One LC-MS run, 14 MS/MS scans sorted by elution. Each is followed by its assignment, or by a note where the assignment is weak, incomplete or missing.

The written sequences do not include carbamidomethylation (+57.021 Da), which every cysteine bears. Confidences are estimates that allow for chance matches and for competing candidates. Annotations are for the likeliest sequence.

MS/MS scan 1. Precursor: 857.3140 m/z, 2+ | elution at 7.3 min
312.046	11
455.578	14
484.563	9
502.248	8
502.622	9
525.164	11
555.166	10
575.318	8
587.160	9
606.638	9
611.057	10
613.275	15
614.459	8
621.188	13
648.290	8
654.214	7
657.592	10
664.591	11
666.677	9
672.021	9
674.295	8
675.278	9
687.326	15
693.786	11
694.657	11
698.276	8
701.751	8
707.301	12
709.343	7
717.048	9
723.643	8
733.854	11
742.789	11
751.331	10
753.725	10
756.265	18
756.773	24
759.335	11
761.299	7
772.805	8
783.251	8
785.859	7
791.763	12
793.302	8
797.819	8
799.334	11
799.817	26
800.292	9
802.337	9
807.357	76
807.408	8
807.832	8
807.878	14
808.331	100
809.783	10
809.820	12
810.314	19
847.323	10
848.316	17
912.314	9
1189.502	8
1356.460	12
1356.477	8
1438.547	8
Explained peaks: 808.331 is precursor-H3PO4^2, 848.316 is precursor-H2O^2, 1356.460 is y11, 525.164 is b4, 742.789 is y12^2, 693.786 is y12-H3PO4^2, 802.337 is y7, 912.314 is b7, 800.292 is y13^2, 783.251 is b6, 654.214 is b5
Rank 1: NDKS[Phospho]EEEQSS[Phospho]SSVK
Estimated probability: 0.25
Not ruled out: NDKS[Phospho]EEEQSSS[Phospho]SVK (prob. 0.25); NDKS[Phospho]EEEQSSSS[Phospho]VK (prob. 0.25); NDKS[Phospho]EEEQS[Phospho]SSSVK (prob. 0.20)
Too few site-determining ions to place the modification firmly.
Source protein: Heterogeneous nuclear ribonucleoproteins C1/C2 (HNRNPC, P07910)
Organism: Homo sapiens

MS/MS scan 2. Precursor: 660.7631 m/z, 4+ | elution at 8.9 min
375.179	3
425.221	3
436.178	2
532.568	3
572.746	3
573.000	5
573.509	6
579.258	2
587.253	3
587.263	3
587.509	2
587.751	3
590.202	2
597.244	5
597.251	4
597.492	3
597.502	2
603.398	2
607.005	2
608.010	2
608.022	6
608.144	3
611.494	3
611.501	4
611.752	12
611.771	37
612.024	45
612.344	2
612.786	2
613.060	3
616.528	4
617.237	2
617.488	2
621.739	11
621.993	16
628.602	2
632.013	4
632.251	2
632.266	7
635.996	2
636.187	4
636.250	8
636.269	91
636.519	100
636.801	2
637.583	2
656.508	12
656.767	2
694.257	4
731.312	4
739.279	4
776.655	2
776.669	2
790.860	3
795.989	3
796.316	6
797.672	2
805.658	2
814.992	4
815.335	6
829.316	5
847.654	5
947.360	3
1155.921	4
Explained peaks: 636.519 is precursor-H3PO4^4 13C, 636.269 is precursor-H3PO4^4, 621.993 is y22^4 13C, 656.508 is precursor-NH3^4, 621.739 is y22^4, 796.316 is b16-H2O^2, 847.654 is y23^3, 739.279 is y19^3, 425.221 is b5, 375.179 is y6^2, 635.996 is y23^4
Rank 1: VGPGNHGT[Phospho]EGSGGERHS[Phospho]DTDSDRR
Estimated probability: 0.10
Not ruled out: VGPGNHGTEGS[Phospho]GGERHS[Phospho]DTDSDRR (prob. 0.10); VGPGNHGT[Phospho]EGSGGERHSDTDS[Phospho]DRR (prob. 0.10); VGPGNHGTEGS[Phospho]GGERHSDTDS[Phospho]DRR (prob. 0.05)
Too few site-determining ions to place the modification firmly.

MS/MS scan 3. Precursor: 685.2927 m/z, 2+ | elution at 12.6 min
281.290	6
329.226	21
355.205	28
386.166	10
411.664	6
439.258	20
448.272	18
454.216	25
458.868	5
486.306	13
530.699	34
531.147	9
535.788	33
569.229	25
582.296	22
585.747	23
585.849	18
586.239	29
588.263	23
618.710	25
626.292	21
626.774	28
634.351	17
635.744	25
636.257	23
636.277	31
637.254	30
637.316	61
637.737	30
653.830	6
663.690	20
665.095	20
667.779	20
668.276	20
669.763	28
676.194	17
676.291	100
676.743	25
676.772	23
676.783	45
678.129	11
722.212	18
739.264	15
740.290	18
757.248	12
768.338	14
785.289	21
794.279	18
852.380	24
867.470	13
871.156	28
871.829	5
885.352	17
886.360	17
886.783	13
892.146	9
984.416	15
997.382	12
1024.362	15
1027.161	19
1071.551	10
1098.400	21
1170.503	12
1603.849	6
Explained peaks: 676.291 is precursor-H2O^2, 676.783 is precursor-NH3^2, 355.205 is y3, 585.747 is y10^2, 886.360 is y7 13C, 885.352 is y7, 984.416 is y8, 1170.503 is y10, 997.382 is b9-H2O, 386.166 is b4
Rank 1: QAGEVTY[Phospho]ADAHK
Estimated probability: 0.85

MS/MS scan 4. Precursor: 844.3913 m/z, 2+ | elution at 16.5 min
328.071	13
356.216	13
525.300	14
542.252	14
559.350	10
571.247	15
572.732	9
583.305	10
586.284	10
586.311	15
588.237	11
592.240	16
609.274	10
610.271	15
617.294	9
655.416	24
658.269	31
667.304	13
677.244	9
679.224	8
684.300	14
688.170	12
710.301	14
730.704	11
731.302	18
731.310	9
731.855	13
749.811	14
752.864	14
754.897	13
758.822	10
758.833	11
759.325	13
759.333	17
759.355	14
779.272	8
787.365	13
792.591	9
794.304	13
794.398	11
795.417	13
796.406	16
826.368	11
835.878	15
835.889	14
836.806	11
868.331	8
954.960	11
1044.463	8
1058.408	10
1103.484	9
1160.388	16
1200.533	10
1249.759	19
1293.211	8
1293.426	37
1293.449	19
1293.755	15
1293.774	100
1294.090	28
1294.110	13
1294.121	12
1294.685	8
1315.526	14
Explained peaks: 658.269 is y11-NH3^2, 731.302 is y12^2, 835.878 is precursor-NH3^2, 1315.526 is y11-NH3, 356.216 is b3, 1058.408 is b8, 609.274 is y10^2, 1103.484 is y9
Rank 1: LIEDNEY[Phospho]TARQGAK
Estimated probability: 0.85
Not ruled out: LIEDNEYT[Phospho]ARQGAK (prob. 0.05)
Too few site-determining ions to place the modification firmly.

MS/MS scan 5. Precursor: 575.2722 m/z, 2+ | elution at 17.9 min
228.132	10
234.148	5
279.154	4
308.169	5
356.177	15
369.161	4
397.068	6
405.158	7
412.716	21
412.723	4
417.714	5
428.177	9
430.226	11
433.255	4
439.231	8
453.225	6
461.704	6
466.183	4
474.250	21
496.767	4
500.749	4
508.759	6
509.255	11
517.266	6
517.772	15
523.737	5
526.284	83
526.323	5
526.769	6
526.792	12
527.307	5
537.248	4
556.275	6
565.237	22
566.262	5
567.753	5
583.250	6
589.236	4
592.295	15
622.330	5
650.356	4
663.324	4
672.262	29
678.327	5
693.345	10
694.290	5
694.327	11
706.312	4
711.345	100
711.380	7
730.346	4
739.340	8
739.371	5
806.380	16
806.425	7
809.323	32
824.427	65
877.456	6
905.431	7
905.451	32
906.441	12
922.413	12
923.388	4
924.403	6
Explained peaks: 711.345 is y7-H3PO4, 526.284 is precursor-H3PO4^2, 824.427 is y8-H3PO4, 809.323 is y7, 905.451 is b9-H3PO4, 672.262 is y6, 412.716 is y8-H3PO4^2, 806.380 is b8-H3PO4, 356.177 is y7-H3PO4^2, 922.413 is y8, 430.226 is y4-H3PO4, 228.132 is b2, 405.158 is y7^2, 453.225 is b9-H3PO4^2, 461.704 is y8^2, 517.266 is y5-H3PO4, 308.169 is int IHG, 622.330 is b6, 566.262 is precursor-H2O^2
Rank 1: NIIHGSDS[Phospho]VK
Estimated probability: 0.90
Not ruled out: NIIHGS[Phospho]DSVK (prob. 0.05)
Too few site-determining ions to place the modification firmly.

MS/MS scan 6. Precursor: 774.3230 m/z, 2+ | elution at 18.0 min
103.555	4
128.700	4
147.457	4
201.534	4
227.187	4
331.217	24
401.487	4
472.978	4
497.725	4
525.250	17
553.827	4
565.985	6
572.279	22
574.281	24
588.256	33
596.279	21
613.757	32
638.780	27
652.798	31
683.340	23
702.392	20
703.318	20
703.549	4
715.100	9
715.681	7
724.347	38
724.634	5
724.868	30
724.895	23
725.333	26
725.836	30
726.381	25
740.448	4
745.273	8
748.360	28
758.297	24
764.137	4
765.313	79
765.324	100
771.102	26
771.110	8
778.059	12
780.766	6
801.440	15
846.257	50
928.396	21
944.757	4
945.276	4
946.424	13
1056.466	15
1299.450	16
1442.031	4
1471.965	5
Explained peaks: 765.313 is precursor-H2O^2, 846.257 is b6, 588.256 is y8^2, 725.836 is precursor-H3PO4^2 13C, 725.333 is precursor-H3PO4^2, 331.217 is y2, 572.279 is y4-NH3, 928.396 is y6-NH3, 702.392 is y5, 1056.466 is y7-H2O
Rank 1: EDQTEY[Phospho]LEERR
Estimated probability: 0.80

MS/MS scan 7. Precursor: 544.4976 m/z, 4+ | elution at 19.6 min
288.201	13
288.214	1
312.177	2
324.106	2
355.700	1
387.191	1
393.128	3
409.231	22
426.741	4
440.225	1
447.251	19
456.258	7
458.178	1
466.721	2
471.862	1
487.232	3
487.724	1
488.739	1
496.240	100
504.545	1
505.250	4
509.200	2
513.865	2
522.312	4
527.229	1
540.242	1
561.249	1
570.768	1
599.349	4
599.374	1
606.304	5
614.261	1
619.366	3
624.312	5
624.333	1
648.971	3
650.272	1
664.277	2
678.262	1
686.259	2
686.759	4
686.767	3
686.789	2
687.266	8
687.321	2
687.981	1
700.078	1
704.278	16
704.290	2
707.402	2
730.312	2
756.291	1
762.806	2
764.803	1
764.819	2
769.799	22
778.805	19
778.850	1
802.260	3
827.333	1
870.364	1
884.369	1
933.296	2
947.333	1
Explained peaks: 409.231 is y3, 769.799 is b13-H2O^2, 778.805 is b13^2, 522.312 is y4, 686.759 is b11^2, 619.366 is y5, 648.971 is y16^3, 933.296 is b7, 312.177 is y2, 687.321 is y17^3, 540.242 is precursor-NH3^4, 458.178 is b11^3, 827.333 is b14^2, 440.225 is int ERPG
Rank 1: DDTSRY[Phospho]DERPGPSPLPHR
Estimated probability: 0.85
Source protein: U1 small nuclear ribonucleoprotein 70 kDa (SNRNP70, P08621)
Organism: Homo sapiens

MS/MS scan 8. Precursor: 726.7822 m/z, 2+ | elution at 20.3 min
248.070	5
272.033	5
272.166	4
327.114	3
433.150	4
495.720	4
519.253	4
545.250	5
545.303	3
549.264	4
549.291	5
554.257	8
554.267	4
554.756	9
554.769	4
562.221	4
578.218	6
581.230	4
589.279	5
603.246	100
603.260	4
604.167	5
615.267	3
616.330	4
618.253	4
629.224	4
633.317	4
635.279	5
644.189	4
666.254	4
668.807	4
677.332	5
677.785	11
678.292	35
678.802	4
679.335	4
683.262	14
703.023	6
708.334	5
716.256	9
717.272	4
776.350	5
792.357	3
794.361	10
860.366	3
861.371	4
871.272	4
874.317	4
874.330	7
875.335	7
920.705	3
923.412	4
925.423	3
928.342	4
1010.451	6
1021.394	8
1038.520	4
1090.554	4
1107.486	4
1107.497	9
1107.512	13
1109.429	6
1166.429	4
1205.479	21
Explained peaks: 603.246 is y11^2, 1205.479 is y11, 683.262 is y12^2, 1107.512 is y11-H3PO4, 677.785 is precursor-H3PO4^2, 554.756 is y11-H3PO4^2 13C, 716.256 is y6, 1021.394 is y9, 554.257 is y11-H3PO4^2, 875.335 is y8 13C, 874.330 is y8, 1010.451 is y10-H3PO4, 248.070 is b2, 776.350 is y8-H3PO4, 666.254 is b6, 923.412 is y9-H3PO4, 549.264 is y5, 327.114 is b3-H2O
Rank 1: SCPSFSAS[Phospho]SEGTR
Estimated probability: 0.50
Not ruled out: SCPSFSASS[Phospho]EGTR (prob. 0.25); SCPSFSASSEGT[Phospho]R (prob. 0.20)
Too few site-determining ions to place the modification firmly.
Source protein: Deoxycytidine kinase (DCK, P27707)
Organism: Homo sapiens

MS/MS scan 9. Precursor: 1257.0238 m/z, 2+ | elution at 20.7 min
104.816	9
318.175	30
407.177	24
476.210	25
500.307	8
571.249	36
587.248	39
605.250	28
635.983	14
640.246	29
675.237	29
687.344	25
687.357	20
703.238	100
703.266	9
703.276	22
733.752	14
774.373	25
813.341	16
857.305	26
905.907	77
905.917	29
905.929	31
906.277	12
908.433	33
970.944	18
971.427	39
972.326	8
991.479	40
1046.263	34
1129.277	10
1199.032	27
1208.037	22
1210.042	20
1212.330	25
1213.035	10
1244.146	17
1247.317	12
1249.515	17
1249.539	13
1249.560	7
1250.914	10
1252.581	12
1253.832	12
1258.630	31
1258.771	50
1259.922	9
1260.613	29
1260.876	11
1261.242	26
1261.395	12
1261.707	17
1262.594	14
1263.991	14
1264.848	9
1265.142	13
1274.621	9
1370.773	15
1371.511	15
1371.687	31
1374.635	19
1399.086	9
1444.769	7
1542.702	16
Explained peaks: 703.238 is b6, 905.907 is y26^2, 318.175 is y4, 675.237 is a6, 605.250 is b6-H3PO4, 857.305 is b8, 774.373 is y10, 687.344 is y9, 476.210 is b5-H3PO4, 1208.037 is precursor-H3PO4^2, 1542.702 is y22
Rank 1: T[Phospho]SSFAEPGGGGGGGGGGPGGSASGPGGTGGGK
Estimated probability: 0.35
Not ruled out: TSS[Phospho]FAEPGGGGGGGGGGPGGSASGPGGTGGGK (prob. 0.15); TS[Phospho]SFAEPGGGGGGGGGGPGGSASGPGGTGGGK (prob. 0.10)
Too few site-determining ions to place the modification firmly.

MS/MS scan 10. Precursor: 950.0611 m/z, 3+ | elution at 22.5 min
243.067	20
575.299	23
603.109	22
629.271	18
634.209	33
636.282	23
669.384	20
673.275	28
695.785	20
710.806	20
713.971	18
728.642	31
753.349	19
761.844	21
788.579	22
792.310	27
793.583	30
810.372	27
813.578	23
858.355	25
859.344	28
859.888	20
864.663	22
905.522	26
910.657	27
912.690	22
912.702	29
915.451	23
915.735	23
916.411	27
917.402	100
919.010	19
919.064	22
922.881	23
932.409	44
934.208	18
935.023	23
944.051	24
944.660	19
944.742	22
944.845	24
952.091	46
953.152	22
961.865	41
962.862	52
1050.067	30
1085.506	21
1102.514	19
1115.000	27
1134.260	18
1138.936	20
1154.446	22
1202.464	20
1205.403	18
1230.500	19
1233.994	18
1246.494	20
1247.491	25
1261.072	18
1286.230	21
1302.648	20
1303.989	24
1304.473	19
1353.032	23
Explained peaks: 917.402 is precursor-H3PO4^3, 1247.491 is y11-H3PO4, 1303.989 is y22^2, 944.051 is precursor-H2O^3, 575.299 is y5, 1085.506 is b9-NH3, 1202.464 is y21-NH3^2, 1102.514 is b9
Rank 1: IKWDEQTSNTKGDDDEES[Phospho]DEEAVK
Estimated probability: 0.55

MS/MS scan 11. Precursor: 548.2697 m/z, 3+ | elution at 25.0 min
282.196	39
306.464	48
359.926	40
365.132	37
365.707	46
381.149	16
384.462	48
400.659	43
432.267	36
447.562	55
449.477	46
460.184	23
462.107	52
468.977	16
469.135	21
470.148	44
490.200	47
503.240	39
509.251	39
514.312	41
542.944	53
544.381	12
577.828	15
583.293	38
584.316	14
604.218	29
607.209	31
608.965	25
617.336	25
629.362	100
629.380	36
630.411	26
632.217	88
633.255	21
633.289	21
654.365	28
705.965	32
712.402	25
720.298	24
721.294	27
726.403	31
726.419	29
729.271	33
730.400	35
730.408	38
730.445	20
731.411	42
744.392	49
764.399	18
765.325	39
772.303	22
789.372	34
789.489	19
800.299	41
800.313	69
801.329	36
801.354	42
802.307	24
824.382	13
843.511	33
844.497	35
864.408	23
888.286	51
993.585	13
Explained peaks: 629.362 is y5, 632.217 is b4, 365.707 is y6^2, 800.299 is b6, 730.408 is y6, 729.271 is b5, 604.218 is a4, 712.402 is y6-H2O, 772.303 is a6
Rank 1: PY[Phospho]QYPALTPEQKK
Estimated probability: 0.50
Not ruled out: PYQY[Phospho]PALTPEQKK (prob. 0.40)
Too few site-determining ions to place the modification firmly.
Source protein: Fructose-bisphosphate aldolase A (ALDOA, P04075)
Organism: Homo sapiens

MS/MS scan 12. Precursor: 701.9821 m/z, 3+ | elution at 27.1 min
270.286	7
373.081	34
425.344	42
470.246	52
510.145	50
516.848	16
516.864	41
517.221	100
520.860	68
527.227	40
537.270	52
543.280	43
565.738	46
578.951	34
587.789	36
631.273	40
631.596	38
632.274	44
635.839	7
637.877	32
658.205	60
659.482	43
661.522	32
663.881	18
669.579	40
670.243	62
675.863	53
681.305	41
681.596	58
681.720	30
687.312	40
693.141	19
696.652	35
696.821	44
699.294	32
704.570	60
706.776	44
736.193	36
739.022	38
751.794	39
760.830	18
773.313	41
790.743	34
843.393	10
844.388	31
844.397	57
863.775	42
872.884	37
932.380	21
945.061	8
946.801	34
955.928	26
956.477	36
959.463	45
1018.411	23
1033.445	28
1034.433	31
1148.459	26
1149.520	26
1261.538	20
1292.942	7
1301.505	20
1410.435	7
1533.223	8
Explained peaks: 517.221 is y9^2, 565.738 is y10-H2O^2, 543.280 is b5, 631.273 is y11^2, 872.884 is b15^2, 956.477 is b9, 699.294 is b12-H2O^2, 1033.445 is y9, 1148.459 is y10, 932.380 is y8, 1261.538 is y11, 843.393 is b8
Rank 1: RIEGSGDQIDTY[Phospho]ELSGGAR
Estimated probability: 0.90
Source protein: Dynamin-1 (DNM1, Q05193)
Organism: Homo sapiens

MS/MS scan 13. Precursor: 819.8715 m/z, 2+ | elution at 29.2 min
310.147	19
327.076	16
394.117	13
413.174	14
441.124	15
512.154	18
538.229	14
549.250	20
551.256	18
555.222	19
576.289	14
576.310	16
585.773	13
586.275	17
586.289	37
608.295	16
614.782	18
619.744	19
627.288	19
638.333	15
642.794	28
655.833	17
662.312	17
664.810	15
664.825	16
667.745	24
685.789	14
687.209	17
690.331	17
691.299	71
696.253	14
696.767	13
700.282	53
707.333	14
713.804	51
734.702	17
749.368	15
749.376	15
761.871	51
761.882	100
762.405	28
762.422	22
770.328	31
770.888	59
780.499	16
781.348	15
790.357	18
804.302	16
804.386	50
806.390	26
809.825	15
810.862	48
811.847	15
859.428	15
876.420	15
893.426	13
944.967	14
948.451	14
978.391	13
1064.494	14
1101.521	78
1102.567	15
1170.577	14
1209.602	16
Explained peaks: 1101.521 is y10, 691.299 is y6, 770.888 is precursor-H3PO4^2, 713.804 is y13^2, 804.386 is y7, 810.862 is precursor-H2O^2, 770.328 is y14^2, 551.256 is y10^2, 586.275 is y11-H3PO4^2 13C, 664.810 is y13-H3PO4^2, 538.229 is b5, 948.451 is b9, 585.773 is y11-H3PO4^2
Rank 1: VLGTS[Phospho]PEAIDSAENR
Estimated probability: 0.85
Source protein: Multifunctional protein CAD (CAD, P27708)
Organism: Homo sapiens

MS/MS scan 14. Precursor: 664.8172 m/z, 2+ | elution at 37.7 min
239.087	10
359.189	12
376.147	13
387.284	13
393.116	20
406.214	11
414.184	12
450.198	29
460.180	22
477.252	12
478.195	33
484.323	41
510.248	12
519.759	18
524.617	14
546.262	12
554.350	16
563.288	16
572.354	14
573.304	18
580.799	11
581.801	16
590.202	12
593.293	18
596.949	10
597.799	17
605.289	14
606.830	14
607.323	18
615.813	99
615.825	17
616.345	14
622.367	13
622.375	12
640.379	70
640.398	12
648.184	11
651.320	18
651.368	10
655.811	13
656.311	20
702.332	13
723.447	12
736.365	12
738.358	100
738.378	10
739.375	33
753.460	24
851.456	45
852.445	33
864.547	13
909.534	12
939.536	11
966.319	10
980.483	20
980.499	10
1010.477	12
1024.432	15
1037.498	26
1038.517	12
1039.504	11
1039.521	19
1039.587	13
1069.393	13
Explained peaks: 738.358 is y6, 640.379 is y6-H3PO4, 484.323 is y4, 478.195 is b5, 450.198 is a5, 1037.498 is y9, 753.460 is y7-H3PO4, 460.180 is b5-H2O, 980.483 is y8, 656.311 is precursor-NH3^2, 651.320 is y5, 615.825 is precursor-H3PO4^2, 655.811 is precursor-H2O^2, 510.248 is y9-H2O^2, 939.536 is y9-H3PO4
Rank 1: SGFGEISS[Phospho]PVIR
Estimated probability: 0.95
Source protein: Nuclear pore complex protein Nup107 (NUP107, P57740)
Organism: Homo sapiens

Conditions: Source organism: Homo sapiens. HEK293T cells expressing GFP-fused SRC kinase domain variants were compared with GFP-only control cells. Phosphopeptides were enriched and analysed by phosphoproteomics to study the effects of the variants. The sample: strain: HEK293T; material: cell lysate; extract: TiO2 phosphopeptide enrichment. Enzymatic digestion was performed using trypsin.